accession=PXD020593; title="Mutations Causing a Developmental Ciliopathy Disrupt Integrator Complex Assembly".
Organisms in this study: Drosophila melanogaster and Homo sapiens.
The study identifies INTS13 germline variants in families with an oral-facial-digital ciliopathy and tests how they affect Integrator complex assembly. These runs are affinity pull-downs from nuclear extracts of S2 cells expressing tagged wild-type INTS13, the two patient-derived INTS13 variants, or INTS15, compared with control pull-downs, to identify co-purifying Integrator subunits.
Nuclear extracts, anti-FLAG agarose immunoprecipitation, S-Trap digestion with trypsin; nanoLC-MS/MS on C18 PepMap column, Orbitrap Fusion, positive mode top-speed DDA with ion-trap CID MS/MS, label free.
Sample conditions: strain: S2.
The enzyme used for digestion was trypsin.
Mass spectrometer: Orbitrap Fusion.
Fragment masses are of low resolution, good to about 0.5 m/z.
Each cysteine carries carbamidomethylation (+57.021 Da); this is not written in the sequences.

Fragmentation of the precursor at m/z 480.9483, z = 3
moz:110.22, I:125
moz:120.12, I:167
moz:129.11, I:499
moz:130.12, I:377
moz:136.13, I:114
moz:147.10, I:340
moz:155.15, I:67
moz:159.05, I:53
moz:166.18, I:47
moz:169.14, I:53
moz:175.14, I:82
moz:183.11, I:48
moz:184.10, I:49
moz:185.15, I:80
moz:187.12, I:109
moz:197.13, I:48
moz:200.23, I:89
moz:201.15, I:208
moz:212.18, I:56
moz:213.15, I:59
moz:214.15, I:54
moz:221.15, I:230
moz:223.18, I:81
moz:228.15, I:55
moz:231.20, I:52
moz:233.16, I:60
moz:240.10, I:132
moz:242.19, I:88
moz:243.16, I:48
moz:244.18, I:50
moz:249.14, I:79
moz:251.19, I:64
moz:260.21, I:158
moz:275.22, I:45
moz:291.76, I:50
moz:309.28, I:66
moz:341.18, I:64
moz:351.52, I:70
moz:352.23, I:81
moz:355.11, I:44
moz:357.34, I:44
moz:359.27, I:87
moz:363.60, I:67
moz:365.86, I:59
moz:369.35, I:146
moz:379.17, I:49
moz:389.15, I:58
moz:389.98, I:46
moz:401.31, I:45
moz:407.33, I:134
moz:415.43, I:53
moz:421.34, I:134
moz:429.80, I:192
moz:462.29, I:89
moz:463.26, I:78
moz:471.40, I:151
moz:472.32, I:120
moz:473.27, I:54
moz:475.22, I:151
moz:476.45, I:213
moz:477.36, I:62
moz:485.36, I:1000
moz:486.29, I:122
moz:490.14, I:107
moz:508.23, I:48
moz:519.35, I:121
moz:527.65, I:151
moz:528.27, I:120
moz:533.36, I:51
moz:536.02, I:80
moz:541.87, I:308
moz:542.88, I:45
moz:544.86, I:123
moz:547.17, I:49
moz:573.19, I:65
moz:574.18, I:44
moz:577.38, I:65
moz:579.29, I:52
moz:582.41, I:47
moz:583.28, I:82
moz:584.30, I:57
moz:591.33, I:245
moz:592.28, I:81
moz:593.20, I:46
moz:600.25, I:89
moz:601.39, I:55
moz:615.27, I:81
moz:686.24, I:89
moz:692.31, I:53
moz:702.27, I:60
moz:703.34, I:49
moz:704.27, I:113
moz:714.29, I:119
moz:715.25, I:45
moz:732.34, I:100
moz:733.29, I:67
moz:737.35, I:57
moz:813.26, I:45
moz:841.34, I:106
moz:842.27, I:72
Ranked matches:
* (pyro)-QQLHTLHQIVLK (confident, 99%)
Molecular formula: C66H109N19O17; Theoretical neutral mass: 1439.8249 Da; Precursor error: -1.3 ppm; Explained intensity: 39%; Protein: Exosome complex component 10 homolog (Rrp6, Q9VFF3)
Assignments: 110.22 [H immonium] | 129.11 [y_1-H2O] | 147.10 [y_1] | 240.10 [b_2] | 242.19 [y_2-H2O] | 260.21 [y_2] | 359.27 [y_3] | 369.35 [y_6++] | 421.34 [b_7++] | 462.29 [a_4] | 472.32 [y_4] | 475.22 [parent-H2O+++] | 476.45 [y_8++ or b_8-H2O++] | 485.36 [b_8++] | 541.87 [b_9++] | 544.86 [y_9++] | 591.33 [b_5 or b_10++] | 841.34 [b_7] | 842.27 [b_7 13C]